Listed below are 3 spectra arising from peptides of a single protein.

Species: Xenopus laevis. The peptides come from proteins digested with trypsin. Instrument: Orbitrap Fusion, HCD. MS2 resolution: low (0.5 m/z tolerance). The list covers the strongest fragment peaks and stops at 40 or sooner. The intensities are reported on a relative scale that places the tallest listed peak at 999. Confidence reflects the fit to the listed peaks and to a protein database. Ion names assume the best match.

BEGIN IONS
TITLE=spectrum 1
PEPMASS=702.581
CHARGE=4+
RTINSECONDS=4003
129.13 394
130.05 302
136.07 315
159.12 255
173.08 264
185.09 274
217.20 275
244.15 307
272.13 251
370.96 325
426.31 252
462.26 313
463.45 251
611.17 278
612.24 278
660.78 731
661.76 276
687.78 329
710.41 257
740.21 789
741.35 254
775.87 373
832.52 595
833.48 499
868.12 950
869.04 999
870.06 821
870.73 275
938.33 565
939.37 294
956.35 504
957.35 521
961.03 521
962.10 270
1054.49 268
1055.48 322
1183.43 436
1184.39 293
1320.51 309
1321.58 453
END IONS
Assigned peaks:
y4: 462.26
y9: 1054.49
y10: 1183.43
y11: 1320.51
y11(2+): 660.78
y12(2+): 710.41
y13(2+): 775.87
y14(2+): 832.52
y15(2+): 868.12
y17(2+): 961.03
y1-18: 129.13
b6-18: 611.17
b7-18: 740.21
b9-18: 956.35
b9-17: 957.35
b10-18: 1055.48
a2: 173.08
b7-18 13C: 741.35
y10 13C: 1184.39
What it could be:
- EAGTRNEESVALMVHEEFGQMSLDK, confident

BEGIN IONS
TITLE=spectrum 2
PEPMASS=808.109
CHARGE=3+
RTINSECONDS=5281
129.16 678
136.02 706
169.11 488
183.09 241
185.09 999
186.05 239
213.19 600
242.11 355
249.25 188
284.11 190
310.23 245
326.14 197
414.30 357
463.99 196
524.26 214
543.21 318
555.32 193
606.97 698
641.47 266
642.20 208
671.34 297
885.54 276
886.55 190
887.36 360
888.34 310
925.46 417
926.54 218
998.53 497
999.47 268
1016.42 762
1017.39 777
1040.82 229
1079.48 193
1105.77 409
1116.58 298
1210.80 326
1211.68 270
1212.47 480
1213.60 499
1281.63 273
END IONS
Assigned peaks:
y2: 310.23
y4: 524.26
y5: 671.34
y7: 887.36
y8: 1016.42
y10: 1212.47
y10(2+): 606.97
y19(2+): 1105.77
b2: 213.19
b3: 326.14
b5: 555.32
b8: 925.46
a2: 185.09
imm. Y: 136.02
b8 13C: 926.54
What it could be:
- VILQTLKEVADPVETDFTLYK, confident

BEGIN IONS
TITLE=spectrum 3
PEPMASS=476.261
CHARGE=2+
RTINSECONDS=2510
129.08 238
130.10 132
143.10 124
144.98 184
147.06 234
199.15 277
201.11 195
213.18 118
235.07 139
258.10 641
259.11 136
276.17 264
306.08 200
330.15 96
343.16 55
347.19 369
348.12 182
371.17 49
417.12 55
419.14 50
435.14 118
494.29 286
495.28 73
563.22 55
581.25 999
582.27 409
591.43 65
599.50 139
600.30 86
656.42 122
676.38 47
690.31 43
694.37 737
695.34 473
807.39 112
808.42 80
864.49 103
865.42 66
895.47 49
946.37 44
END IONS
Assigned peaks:
y1: 147.06
y2: 276.17
y3: 347.19
y4: 494.29
y5: 581.25
y6: 694.37
y7: 807.39
y8: 864.49
b2: 144.98
b3: 258.10
b4: 371.17
y1-18: 129.08
y3-17: 330.15
y5-18: 563.22
a4: 343.16
y4 13C: 495.28
y5 13C: 582.27
y8 13C: 865.42
What it could be:
- SGLISFAEK, confident

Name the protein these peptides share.
Transferrin receptor protein 1 (tfrc.L, A0A1L8G9X7).

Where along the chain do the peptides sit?
EAGTRNEESVALMVHEEFGQMSLDK (163-187), SGLISFAEK (265-273), VILQTLKEVADPVETDFTLYK (516-536).

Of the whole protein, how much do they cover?
A total of 55 of 775 residues (7%).